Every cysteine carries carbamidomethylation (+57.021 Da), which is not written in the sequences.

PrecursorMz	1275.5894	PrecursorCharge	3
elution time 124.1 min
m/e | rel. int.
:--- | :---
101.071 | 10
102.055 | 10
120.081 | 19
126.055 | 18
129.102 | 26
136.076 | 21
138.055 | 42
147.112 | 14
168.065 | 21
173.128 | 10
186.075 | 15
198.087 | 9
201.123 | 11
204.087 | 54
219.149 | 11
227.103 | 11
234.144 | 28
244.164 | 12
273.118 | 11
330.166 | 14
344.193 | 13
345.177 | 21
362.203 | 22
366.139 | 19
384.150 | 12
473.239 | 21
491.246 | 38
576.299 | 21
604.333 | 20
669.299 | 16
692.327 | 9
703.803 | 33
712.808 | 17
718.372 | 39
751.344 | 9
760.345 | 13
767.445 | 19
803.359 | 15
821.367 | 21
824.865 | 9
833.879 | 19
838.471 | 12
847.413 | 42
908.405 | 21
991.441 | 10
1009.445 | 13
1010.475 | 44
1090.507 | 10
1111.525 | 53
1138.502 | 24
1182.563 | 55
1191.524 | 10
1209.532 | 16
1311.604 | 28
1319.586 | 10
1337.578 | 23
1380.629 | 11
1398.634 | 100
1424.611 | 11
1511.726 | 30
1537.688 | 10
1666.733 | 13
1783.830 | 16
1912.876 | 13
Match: EASFEKESTEAQSLEFVEGSQISEATYENLEQSK (prob. 0.99)
Modifications: none
Calculated monoisotopic mass: 3823.7436 Da
Precursor error: +0.7 ppm
Share of listed intensity explained: 78%
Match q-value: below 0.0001
Species: Mus musculus
Measured neutral mass: 3823.746 Da
Labelled peaks: [(147.112, "y1"), (234.144, "y2"), (362.203, "y3"), (491.246, "y4"), (604.333, "y5"), (718.372, "y6"), (847.413, "y7"), (1010.475, "y8"), (1111.525, "y9"), (1182.563, "y10"), (1311.604, "y11"), (1398.634, "y12"), (1511.726, "y13"), (1783.830, "y16"), (692.327, "b6"), (821.367, "b7"), (908.405, "b8"), (1009.445, "b9"), (1138.502, "b10"), (1209.532, "b11"), (1337.578, "b12"), (669.299, "b12^2"), (1424.611, "b13"), (712.808, "b13^2"), (1537.688, "b14"), (1666.733, "b15"), (833.879, "b15^2"), (1912.876, "b17"), (129.102, "y1-H2O"), (344.193, "y3-H2O"), (345.177, "y3-NH3"), (473.239, "y4-H2O"), (1380.629, "y12-H2O"), (803.359, "b7-H2O"), (991.441, "b9-H2O"), (1191.524, "b11-H2O"), (1319.586, "b12-H2O"), (703.803, "b13-H2O^2"), (760.345, "b14-H2O^2"), (824.865, "b15-H2O^2"), (102.055, "a1"), (173.128, "internal-SL-CO"), (201.123, "internal-SL"), (273.118, "internal-GSQ"), (330.166, "internal-SLE"), (101.071, "imm(Q)"), (120.081, "imm(F)"), (136.076, "imm(Y)")]

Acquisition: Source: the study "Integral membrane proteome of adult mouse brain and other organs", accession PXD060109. The sample derives from Mus musculus. Sample conditions: genotype: wild type; material: intestine; extract: integral membrane fraction (carbonate-extracted); time: adult. Digestion enzyme: trypsin.